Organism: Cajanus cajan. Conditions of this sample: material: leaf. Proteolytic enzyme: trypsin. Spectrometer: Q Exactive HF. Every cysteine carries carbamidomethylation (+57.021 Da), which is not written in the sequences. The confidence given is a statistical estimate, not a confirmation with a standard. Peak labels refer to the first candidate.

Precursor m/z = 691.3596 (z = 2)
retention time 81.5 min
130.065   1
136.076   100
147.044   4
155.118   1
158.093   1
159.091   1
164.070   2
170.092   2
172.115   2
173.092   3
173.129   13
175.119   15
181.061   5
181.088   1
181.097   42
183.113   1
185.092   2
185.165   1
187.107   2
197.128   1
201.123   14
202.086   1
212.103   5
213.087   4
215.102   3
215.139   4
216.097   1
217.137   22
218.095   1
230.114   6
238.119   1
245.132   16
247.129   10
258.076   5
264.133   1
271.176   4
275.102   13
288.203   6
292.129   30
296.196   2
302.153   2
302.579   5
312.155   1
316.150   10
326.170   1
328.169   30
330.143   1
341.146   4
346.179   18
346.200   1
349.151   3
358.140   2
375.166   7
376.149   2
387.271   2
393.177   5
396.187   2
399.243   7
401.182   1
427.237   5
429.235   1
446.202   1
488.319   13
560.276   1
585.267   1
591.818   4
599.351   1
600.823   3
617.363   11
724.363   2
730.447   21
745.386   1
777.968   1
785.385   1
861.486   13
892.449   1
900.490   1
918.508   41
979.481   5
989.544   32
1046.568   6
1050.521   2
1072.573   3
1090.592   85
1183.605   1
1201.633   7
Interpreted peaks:
136.076: Y immonium
1090.592: y10
918.508: y8
989.544: y9
292.129: b2
217.137: int. ML-28
730.447: y6
245.132: int. ML
175.119: y1
201.123: int. TV
488.319: y4
173.129: int. TV-28
275.102: b2-17
861.486: y7
617.363: y5
1201.633: y11-17
375.166: b3-18
230.114: int. QT
288.203: y2
393.177: b3
212.103: int. QT-18
271.176: y2-17
1072.573: y10-18
600.823: y11-18^2
173.092: int. TA
387.271: y3
376.149: b3-17
302.153: int. GML
158.093: y1-17
900.490: y8-18
446.202: b4-18
264.133: a2
599.351: y5-18
183.113: int. TV-18
Best match: YQTAGMLETVLR - secure, 99%
Modifications: none; Formula: C60H100N16O19S; Precursor error: -1.8 ppm; Matched intensity: 69%; Bonds covered: 10 of 11; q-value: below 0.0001; Protein: Uncharacterized protein (KK1_022813, A0A151T092); Protein positions: 182-193; Species: Cajanus cajan; Neutral mass: 1380.705 Da; Residues whose order the peaks leave open: Y1-Q2
Probably mixed in: DAFASFGDVVEAR [z=2] - y7 745.386, y8 892.449, y9 979.481, y10 1050.521